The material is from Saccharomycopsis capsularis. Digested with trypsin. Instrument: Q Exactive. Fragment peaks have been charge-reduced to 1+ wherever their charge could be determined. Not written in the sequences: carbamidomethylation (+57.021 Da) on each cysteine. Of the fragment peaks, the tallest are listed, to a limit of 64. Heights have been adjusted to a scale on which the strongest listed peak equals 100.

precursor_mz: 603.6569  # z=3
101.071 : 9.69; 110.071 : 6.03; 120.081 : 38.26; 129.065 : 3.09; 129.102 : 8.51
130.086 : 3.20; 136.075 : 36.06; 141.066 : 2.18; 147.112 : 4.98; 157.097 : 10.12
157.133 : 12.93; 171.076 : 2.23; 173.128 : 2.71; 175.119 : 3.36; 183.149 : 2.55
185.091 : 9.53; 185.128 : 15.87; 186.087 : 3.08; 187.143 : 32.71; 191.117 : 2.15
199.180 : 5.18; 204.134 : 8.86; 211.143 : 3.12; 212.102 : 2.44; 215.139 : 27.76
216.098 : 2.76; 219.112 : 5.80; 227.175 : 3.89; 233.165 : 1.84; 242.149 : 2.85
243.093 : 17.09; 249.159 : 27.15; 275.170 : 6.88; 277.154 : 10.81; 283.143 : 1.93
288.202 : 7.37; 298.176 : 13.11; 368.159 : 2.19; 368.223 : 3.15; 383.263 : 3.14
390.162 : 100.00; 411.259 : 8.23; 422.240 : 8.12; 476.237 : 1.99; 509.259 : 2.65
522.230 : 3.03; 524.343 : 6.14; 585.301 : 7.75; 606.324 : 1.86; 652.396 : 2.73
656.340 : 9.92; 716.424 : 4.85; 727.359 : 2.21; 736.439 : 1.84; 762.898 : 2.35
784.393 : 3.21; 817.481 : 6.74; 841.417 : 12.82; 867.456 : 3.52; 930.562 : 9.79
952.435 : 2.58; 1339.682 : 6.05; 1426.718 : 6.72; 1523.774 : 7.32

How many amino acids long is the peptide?
18 residues in total.

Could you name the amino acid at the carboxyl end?
The residue is lysine (K).

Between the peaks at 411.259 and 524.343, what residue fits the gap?
It works out to 113.084, which fits leucine or isoleucine (L/I) (residue mass 113.084).

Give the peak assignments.
* 147.112 = y1
* 204.134 = y2
* 275.170 = y3
* 422.240 = y4
* 585.301 = y5
* 656.340 = y6
* 784.393 = y8
* 841.417 = y9
* 185.091 = b2
* 298.176 = b3
* 411.259 = b4
* 524.343 = b5
* 652.396 = b6
* 129.102 = y1-H2O
* 130.086 = y1-NH3
* 157.097 = a2
* 383.263 = a4
* 186.087 = int GGA
* 101.071 = immonium Q
* 120.081 = immonium F
* 136.075 = immonium Y

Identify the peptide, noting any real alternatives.
#1 SPIILQTSQGGAAYFAGK | 99%

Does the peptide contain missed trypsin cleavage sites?
The peptide contains none.

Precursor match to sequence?
theoretical_mz=603.6562; error=+1.1 ppm.

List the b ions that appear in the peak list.
b2, b3, b4, b5 and b6.